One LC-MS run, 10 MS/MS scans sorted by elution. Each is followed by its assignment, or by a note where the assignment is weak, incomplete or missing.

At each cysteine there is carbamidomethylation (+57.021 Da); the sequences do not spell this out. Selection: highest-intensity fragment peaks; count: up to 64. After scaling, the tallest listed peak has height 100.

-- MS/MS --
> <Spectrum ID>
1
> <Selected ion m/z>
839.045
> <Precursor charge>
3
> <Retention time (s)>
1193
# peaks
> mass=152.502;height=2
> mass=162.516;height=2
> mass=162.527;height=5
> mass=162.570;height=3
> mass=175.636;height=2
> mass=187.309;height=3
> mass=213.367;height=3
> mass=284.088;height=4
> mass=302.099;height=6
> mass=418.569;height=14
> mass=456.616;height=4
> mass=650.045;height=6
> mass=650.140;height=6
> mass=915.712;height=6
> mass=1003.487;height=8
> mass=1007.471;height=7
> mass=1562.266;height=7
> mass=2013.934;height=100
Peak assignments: none
Best candidate: unassigned
Neutral mass: 2514.113 Da

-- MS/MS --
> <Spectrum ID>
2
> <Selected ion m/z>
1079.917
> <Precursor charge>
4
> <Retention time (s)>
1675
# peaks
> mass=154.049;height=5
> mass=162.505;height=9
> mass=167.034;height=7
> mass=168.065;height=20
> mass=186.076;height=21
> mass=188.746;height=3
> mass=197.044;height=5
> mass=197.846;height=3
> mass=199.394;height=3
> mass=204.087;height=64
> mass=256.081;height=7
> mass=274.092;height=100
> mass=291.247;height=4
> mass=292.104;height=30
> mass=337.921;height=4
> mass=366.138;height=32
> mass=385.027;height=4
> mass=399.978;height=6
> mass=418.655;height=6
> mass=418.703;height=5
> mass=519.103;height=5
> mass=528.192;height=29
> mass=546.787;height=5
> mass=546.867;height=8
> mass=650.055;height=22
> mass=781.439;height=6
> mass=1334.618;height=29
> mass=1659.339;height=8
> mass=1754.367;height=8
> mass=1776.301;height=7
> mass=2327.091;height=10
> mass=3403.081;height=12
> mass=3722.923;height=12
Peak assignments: none
Best candidate: unidentified
Neutral mass: 4315.639 Da

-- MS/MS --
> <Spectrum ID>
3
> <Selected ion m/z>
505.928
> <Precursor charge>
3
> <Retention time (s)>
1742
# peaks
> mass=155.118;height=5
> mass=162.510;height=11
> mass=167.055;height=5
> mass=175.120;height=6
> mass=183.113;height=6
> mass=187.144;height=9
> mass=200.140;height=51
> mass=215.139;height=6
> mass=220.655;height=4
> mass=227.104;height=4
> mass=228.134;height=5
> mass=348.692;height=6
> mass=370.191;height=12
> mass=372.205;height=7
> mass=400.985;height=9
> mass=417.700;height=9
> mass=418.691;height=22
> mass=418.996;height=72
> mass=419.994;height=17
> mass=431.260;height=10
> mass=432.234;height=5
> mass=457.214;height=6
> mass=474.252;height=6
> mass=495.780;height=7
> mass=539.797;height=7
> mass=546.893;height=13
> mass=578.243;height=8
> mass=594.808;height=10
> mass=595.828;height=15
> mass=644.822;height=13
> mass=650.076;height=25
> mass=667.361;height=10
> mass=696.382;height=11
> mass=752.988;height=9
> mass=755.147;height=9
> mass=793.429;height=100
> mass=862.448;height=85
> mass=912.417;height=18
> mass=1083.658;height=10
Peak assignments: 175.120 is y1; 200.140 is a2; 228.134 is b2; 348.692 is y6++; 495.780 is y9-H3PO4++; 595.828 is y11-H3PO4++; 644.822 is y11++; 696.382 is y6; 793.429 is y7; 862.448 is y8-H3PO4
Best candidate: NLLSKS(ph)PPSHSLR [tentative]
Neutral mass: 1514.762 Da

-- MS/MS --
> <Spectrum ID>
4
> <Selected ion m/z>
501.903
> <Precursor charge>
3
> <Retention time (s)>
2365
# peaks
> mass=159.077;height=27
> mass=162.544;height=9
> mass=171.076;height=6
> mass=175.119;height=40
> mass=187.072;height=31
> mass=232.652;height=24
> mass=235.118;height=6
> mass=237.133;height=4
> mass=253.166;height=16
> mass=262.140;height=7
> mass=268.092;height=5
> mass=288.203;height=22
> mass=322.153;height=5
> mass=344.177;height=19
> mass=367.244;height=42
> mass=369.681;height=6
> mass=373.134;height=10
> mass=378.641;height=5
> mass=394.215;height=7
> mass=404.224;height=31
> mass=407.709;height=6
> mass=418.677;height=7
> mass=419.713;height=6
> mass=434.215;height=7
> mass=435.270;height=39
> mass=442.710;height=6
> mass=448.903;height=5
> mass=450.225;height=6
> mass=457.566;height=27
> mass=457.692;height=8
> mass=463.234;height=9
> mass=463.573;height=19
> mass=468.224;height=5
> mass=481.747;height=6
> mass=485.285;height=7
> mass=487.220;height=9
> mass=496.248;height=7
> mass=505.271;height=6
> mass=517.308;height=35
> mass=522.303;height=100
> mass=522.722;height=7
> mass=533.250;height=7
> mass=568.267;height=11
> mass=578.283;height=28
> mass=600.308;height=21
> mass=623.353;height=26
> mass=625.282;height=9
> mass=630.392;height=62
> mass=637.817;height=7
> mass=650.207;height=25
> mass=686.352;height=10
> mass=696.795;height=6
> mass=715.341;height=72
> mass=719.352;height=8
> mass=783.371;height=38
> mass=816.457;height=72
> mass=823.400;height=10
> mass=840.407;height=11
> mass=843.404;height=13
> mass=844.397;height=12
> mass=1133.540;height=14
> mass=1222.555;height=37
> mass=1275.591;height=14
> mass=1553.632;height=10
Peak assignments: 175.119 is y1; 253.166 is b2-NH3; 288.203 is y2; 435.270 is y3; 442.710 is b8-H3PO4++; 485.285 is b4; 505.271 is y4-NH3; 522.303 is y4; 600.308 is b5; 623.353 is y5; 783.371 is b7-H3PO4
Best candidate: IRQSDS(ph)NTSFLR [confident]
Chemical formula: C59H99N20O24P
Neutral mass: 1502.687 Da

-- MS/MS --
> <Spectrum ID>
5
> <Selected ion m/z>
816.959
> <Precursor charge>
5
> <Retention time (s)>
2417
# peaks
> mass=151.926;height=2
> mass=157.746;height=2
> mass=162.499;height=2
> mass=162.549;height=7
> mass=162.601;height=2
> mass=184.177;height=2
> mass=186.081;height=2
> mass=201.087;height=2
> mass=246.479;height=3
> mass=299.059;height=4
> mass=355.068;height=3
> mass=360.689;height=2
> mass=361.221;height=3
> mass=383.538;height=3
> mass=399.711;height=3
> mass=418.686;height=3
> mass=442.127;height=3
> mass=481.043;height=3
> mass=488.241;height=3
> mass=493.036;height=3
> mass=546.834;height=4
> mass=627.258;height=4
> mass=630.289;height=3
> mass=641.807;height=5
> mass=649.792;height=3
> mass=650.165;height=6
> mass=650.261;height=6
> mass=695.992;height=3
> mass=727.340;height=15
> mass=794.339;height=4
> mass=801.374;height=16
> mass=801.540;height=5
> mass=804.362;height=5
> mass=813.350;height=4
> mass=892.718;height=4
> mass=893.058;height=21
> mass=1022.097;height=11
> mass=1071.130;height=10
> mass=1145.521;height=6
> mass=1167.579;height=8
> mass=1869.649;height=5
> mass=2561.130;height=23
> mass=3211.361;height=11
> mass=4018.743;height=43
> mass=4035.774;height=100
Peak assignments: none
Best candidate: unassigned
Neutral mass: 4079.759 Da

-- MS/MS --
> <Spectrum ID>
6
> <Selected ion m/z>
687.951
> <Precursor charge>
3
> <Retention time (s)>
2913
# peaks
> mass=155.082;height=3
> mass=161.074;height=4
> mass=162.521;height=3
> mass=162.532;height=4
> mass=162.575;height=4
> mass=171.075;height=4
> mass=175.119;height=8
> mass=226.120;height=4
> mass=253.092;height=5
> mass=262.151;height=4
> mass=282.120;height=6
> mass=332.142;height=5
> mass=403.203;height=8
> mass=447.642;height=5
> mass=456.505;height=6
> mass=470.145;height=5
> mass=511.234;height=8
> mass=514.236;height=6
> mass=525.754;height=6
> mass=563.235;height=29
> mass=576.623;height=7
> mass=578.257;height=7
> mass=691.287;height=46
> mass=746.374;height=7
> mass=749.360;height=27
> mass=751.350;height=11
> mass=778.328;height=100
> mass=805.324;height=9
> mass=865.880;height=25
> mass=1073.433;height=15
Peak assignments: 161.074 is a2; 175.119 is y1; 282.120 is y6++; 403.203 is y5; 563.235 is y6; 691.287 is y8; 778.328 is y9
Best candidate: GMQDSKS(ph)LDEISGACGGGGR [tentative] or GMQDS(ph)KSLDEISGACGGGGR [tentative]
Same sequence; the site is what is uncertain.
Neutral mass: 2060.831 Da

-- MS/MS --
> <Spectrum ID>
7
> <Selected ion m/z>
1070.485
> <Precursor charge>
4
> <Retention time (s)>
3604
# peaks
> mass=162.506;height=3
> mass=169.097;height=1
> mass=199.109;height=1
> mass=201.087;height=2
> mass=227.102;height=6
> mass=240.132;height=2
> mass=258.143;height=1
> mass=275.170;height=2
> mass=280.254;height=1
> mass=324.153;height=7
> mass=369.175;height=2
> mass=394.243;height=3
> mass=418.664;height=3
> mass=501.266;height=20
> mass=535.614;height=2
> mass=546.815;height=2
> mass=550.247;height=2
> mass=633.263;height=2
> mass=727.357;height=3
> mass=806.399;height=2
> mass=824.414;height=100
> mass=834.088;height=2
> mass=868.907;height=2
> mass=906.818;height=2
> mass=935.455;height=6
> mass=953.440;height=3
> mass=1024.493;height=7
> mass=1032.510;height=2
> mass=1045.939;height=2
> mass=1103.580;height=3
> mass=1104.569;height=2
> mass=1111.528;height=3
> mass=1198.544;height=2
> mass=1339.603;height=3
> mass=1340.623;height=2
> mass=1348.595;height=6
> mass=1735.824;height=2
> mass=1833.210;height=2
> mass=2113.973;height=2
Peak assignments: none
Best candidate: unassigned
Neutral mass: 4277.911 Da

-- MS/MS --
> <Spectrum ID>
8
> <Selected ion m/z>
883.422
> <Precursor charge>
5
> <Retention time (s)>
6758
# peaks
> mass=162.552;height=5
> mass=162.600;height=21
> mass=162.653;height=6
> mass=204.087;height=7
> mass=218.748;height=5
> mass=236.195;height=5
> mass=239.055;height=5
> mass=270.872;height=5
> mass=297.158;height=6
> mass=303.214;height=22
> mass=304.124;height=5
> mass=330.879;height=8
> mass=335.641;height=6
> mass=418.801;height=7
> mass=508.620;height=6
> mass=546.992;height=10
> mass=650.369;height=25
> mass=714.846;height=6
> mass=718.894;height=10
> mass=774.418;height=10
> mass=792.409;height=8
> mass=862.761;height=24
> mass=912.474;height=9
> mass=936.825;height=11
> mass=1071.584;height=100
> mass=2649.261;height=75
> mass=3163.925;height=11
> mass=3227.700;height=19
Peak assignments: none
Best candidate: no confident match
Neutral mass: 4412.074 Da

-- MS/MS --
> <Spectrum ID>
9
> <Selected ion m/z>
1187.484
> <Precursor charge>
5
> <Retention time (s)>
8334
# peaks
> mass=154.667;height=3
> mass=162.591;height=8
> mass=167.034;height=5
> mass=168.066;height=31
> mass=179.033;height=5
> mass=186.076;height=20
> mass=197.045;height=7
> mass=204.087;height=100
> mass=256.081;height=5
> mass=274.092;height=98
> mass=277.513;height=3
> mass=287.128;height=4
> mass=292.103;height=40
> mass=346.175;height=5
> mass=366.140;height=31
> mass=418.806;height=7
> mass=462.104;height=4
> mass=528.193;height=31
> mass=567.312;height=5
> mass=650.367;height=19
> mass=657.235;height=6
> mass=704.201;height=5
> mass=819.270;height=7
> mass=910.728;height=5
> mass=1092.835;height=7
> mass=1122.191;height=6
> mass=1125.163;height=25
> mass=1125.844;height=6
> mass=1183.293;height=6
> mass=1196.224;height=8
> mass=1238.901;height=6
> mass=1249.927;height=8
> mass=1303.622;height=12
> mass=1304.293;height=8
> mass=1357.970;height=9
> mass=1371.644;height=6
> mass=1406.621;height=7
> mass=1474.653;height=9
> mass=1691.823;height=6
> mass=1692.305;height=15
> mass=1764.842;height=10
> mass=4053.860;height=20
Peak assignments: none
Best candidate: no reliable match
Neutral mass: 5932.384 Da

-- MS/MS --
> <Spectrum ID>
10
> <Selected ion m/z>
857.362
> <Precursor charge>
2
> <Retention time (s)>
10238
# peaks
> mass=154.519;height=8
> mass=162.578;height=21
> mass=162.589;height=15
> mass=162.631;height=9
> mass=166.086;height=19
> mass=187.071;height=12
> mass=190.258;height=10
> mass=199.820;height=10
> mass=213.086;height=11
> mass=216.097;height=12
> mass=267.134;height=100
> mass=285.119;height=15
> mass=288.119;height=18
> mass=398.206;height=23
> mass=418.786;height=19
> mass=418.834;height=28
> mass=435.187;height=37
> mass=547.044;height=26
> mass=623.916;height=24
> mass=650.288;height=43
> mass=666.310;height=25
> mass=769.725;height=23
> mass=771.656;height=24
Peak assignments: none
Best candidate: unknown
Neutral mass: 1712.709 Da

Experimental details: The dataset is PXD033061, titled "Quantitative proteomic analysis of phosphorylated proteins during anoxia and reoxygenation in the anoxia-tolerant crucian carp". Taxonomy: Carassius carassius. Sample conditions: material: brain; extract: phosphopeptides (TiO2 enrichment). Peptides were generated by digestion with trypsin. The spectra were recorded on Q Exactive.